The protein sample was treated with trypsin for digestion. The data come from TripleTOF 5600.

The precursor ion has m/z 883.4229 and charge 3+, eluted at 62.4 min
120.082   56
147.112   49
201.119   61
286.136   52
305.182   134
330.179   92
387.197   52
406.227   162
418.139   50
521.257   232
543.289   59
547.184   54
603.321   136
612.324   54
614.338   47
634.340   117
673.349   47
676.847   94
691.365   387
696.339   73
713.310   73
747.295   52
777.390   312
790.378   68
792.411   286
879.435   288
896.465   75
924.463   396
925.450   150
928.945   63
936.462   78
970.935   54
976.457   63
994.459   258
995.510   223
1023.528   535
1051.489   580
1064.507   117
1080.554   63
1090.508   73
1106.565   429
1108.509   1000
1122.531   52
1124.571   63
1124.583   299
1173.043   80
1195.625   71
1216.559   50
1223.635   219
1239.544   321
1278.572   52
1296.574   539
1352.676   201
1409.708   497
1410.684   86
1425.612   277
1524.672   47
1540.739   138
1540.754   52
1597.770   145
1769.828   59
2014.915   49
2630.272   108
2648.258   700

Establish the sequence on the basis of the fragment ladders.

The neutral mass is 2647.247 Da for the 3+ precursor at m/z 883.4229.

y ladder, starting at 19.018 for water plus a proton, read from the C-terminus:
y1 147.112: +128.094 = K
y3 305.182: +158.070 = a gap, perhaps A + S, or G + T
y4 406.227: +101.045 = T
y5 521.257: +115.030 = D
y6 634.340: +113.083 = L/I
y7 691.365: +57.025 = G
y8 792.411: +101.046 = T
y9 879.435: +87.024 = S
y10 994.459: +115.024 = D
y11 1051.489: +57.030 = G
y12 1108.509: +57.020 = G
y13 1239.544: +131.035 = M
y14 1296.574: +57.030 = G
y15 1425.612: +129.038 = E
y16 1524.672: +99.060 = V
What is left from the last y ion to MH+: 1123.58 = unidentified residues

b-ion series, N-terminus onward, starting at 1.007 (a proton):
b(n) 543.289: +542.282 = unidentified residues
b(n) 777.390: +234.101 = a gap, perhaps A + Y, or F + S, or H + P
b(n) 924.463: +147.073 = F
b(n) 1023.528: +99.065 = V
b(n) 1124.571: +101.043 = T
b(n) 1223.635: +99.064 = V
b(n) 1352.676: +129.041 = E
b(n) 1409.708: +57.032 = G
b(n) 1540.739: +131.031 = M
b(n) 1597.770: +57.031 = G
b(n) 1769.828: +172.058 = a gap, perhaps D + G
b(n) 2014.915: +245.087 = a gap, perhaps M + N

So far the sequence reads <542.282><234.101>FVTVEGMGGDSTGLDT<158.070>K, with masses in place of the unread parts. Mass does not tell L from I, so L stands for either.

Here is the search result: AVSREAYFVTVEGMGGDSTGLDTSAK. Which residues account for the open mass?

Gap 542.282 -> AVSRE (542.281)
Gap 234.101 -> AY (234.100)
Gap 158.070 -> SA (158.069)
Peptide mass: 2647.244 Da (calculated).

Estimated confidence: 99%
Fragment matches:
imm(F): 120.08
y1: 147.11
y3: 305.18
y4: 406.23
y5: 521.26
b5: 543.29
b11-H2O^2: 603.32
b11^2: 612.32
y6: 634.34
y7-H2O: 673.35
b12^2: 676.85
y7: 691.37
y15^2: 713.31
b7: 777.39
b15-H2O^2: 790.38
y8: 792.41
y9: 879.44
a8: 896.47
b8: 924.46
b19-NH3^2: 970.94
y10-H2O: 976.46
y10: 994.46
b9: 1023.53
y11: 1051.49
b21^2: 1064.51
y12-H2O: 1090.51
b10-H2O: 1106.57
y12: 1108.51
b10: 1124.57
b11: 1223.64
y13: 1239.54
y14-H2O: 1278.57
y14: 1296.57
b12: 1352.68
b13: 1409.71
y15: 1425.61
y16: 1524.67
b14: 1540.74
b15: 1597.77
b17: 1769.83
b20: 2014.92
precursor: 2648.26